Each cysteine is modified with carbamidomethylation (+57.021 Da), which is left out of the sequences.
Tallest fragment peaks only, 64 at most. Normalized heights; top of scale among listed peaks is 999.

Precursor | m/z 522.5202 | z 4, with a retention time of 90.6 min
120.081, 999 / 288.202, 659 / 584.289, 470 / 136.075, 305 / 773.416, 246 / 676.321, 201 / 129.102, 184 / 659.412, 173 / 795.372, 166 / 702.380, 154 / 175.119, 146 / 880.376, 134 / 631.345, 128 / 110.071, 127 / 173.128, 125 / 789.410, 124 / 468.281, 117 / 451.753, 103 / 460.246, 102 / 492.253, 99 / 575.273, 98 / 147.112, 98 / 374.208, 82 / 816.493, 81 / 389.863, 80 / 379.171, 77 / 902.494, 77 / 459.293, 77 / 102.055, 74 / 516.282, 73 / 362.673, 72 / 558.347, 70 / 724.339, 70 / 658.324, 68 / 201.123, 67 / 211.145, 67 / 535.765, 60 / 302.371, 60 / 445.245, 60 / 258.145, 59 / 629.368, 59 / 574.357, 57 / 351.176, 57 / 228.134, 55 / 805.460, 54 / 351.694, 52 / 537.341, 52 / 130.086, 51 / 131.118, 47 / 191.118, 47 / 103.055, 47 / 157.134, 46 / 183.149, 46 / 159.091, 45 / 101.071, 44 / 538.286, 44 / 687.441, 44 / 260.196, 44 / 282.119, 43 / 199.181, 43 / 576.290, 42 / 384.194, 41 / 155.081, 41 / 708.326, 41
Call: KEPLYAAFPGSHLTN(+0.98)GDLR (high)
Formula: C94H143N25O29 | Theoretical neutral mass: 2086.0484 Da | Precursor error: +1.6 ppm | Matched intensity: 65% | Backbone bonds with an ion: 13 of 18
Matched peaks: y1 (175.119) | y2 (288.202) | y4 (460.246) | y5 (575.273) | y6 (676.321) | y7 (789.410) | y10++ (535.765) | y11++ (584.289) | y11+++ (389.863) | b2 (258.145) | b4 (468.281) | b5 (631.345) | b6 (702.380) | b6++ (351.694) | b7 (773.416) | internal PG (155.081) | internal PL-CO (183.149) | internal PL (211.145) | internal GSH (282.119) | internal PLY (374.208) | internal PGSH (379.171) | internal PLYA (445.245) | internal PGSHL (492.253) | internal PLYAA (516.282) | immonium E (102.055) | immonium H (110.071) | immonium F (120.081) | immonium Y (136.075)

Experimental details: Organisms in this study: Mus musculus and Rattus norvegicus. Recorded for this sample: material: brain membrane fraction; treatment: none (input membranes); method: Q Exactive HF-X, HCD top25. The digesting enzyme was trypsin. Ion dissociation was performed by HCD.